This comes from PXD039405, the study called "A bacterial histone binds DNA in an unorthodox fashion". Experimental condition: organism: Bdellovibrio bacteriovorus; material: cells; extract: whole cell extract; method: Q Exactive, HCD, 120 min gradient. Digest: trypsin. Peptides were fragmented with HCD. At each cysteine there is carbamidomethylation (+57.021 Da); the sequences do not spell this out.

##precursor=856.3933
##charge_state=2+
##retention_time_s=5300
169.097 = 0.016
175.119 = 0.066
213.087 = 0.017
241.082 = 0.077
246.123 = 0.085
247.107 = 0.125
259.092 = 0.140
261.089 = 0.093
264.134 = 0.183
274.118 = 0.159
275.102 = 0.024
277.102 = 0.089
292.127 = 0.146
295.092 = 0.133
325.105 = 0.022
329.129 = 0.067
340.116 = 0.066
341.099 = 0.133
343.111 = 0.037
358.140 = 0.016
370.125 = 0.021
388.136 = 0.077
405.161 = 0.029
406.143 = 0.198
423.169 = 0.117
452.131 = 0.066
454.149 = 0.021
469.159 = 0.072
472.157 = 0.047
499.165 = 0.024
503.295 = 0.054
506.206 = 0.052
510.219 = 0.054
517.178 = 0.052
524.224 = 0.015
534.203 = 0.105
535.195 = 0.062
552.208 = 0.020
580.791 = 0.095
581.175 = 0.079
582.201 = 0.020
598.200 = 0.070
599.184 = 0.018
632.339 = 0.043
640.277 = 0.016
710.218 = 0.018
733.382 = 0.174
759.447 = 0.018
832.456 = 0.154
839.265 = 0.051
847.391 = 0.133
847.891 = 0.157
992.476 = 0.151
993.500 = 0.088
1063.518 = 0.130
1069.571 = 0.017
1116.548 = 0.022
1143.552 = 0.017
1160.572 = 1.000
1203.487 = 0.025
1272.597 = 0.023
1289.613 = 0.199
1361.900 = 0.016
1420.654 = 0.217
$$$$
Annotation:
175.119: y(1)+ +R
503.295: y(4)+ +NTL
632.339: y(5)+ +E
733.382: y(6)+ +T
832.456: y(7)+ +V
992.476: y(8)+ +C
1063.518: y(9)+ +A
1160.572: y(10)+ +P
580.791: y(10)++
1289.613: y(11)+ +E
1420.654: y(12)+ +M
292.127: b(2)+ +QY
423.169: b(3)+ +M
552.208: b(4)+ +E
1143.552: y(10)-NH3+
1272.597: y(11)-NH3+
274.118: b(2)-H2O+
275.102: b(2)-NH3+
405.161: b(3)-H2O+
406.143: b(3)-NH3+
534.203: b(4)-H2O+
264.134: a(2)+
847.391: precursor-H2O++
169.097: PA internal
261.089: ME internal
329.129: PAC internal
358.140: MEP internal
847.891: precursor-H2O++ M+1
Proposed peptide: QYMEPACVTENTLR (confidence 0.99)
Modified residues: only the fixed ones
Molecular formula: C71H114N20O25S2
Matched intensity: 66%
Organism: Bdellovibrio bacteriovorus
Measured neutral mass: 1710.772 Da
Order not fixed by the main ion series: Q1-Y2, N11-L13